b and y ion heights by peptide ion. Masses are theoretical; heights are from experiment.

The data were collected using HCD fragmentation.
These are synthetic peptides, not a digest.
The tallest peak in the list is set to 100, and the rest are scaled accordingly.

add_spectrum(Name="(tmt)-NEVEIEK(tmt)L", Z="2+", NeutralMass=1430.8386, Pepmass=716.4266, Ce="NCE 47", mz=[344.213, 473.256, 489.360, 572.324, 618.402, 701.367, 731.486, 814.451, 860.529, 943.493, 959.597], rel=[69, 100, 20, 34, 13, 56, 6, 9, 4, 7, 1], ion=["b1", "b2", "y2", "b3", "y3", "b4", "y4", "b5", "y5", "b6", "y6"])

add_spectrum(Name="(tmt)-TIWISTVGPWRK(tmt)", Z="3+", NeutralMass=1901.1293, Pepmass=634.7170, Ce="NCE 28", mz=[331.218, 376.276, 408.258, 436.769, 444.302, 486.303, 536.827, 580.343, 630.381, 636.885, 729.925, 743.465, 763.938, 786.467, 830.497, 931.545, 1030.613, 1087.635], rel=[100, 66, 32, 33, 76, 11, 14, 51, 62, 41, 91, 25, 24, 80, 8, 24, 10, 16], ion=["b1", "y1", "y4^2+", "y5^2+", "b2", "y6^2+", "y7^2+", "y8^2+", "b3", "y9^2+", "y10^2+", "b4", "b11^2+", "y11^2+", "b5", "b6", "b7", "b8"])

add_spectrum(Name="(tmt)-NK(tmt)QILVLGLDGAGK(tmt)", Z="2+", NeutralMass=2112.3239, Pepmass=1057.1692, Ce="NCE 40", mz=[344.213, 376.276, 433.297, 504.334, 561.356, 634.429, 662.939, 676.383, 701.471, 719.482, 789.467, 829.530, 846.488, 942.614, 959.572, 1055.698, 1058.641, 1154.766, 1171.725, 1267.850, 1284.809, 1324.872, 1437.956, 1552.983], rel=[16, 33, 38, 11, 100, 4, 4, 19, 36, 4, 8, 77, 30, 60, 29, 68, 13, 44, 13, 22, 6, 12, 5, 13], ion=["b1", "y1", "y2", "y3", "y4", "b7^2+", "b8^2+", "y5", "b2", "b9^2+", "y6", "b3", "y7", "b4", "y8", "b5", "y9", "b6", "y10", "b7", "y11", "b8", "b9", "b10"])

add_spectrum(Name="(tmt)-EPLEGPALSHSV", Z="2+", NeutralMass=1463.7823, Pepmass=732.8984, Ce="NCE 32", mz=[205.118, 342.177, 429.209, 456.266, 542.293, 569.350, 630.843, 674.359, 698.392, 710.383, 755.414, 767.405, 852.466, 923.504, 1036.588, 1123.620], rel=[5, 66, 34, 16, 6, 15, 56, 90, 41, 4, 39, 12, 5, 79, 79, 100], ion=["y2", "y3", "y4", "b2", "y5", "b3", "b10^2+", "b11^2+", "b4", "y7", "b5", "y8", "b6", "b7", "b8", "b9"])

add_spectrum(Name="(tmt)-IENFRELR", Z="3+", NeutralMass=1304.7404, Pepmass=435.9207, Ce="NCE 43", mz=[175.119, 287.177, 288.203, 343.254, 360.711, 417.246, 417.733, 445.258, 472.297, 482.254, 509.780, 586.340, 733.408], rel=[100, 2, 86, 69, 7, 33, 12, 17, 49, 8, 4, 23, 8], ion=["y1", "y4^2+", "y2", "b1", "y5^2+", "y3", "y6^2+", "b5^2+", "b2", "y7^2+", "b6^2+", "b3", "b4"])

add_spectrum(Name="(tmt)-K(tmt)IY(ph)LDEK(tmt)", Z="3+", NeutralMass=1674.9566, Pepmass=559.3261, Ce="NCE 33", mz=[294.218, 350.760, 376.276, 472.275, 505.318, 528.817, 586.330, 587.428, 620.345, 650.851, 733.429, 976.459, 1089.543], rel=[48, 29, 28, 31, 65, 14, 100, 6, 20, 14, 11, 8, 13], ion=["b1^2+", "b2^2+", "y1", "b3^2+", "y2", "b4^2+", "b5^2+", "b1", "y3", "b6^2+", "y4", "y5", "y6"])

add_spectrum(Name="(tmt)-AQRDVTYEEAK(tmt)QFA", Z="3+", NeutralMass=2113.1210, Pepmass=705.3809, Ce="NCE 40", mz=[237.123, 293.187, 301.207, 350.701, 400.235, 450.759, 532.290, 585.367, 596.812, 661.333, 696.852, 700.394, 722.440, 793.477, 875.480, 900.510, 922.520, 1051.562, 1063.573, 1192.616, 1214.625, 1321.659, 1392.696], rel=[40, 15, 26, 100, 13, 19, 26, 5, 54, 68, 27, 31, 31, 39, 12, 7, 29, 15, 5, 14, 9, 16, 11], ion=["y2", "b3^2+", "b1", "b4^2+", "b5^2+", "b6^2+", "b7^2+", "b3", "b8^2+", "b9^2+", "b10^2+", "b4", "y4", "y5", "b11^2+", "b6", "y6", "y7", "b7", "b8", "y8", "b9", "b10"])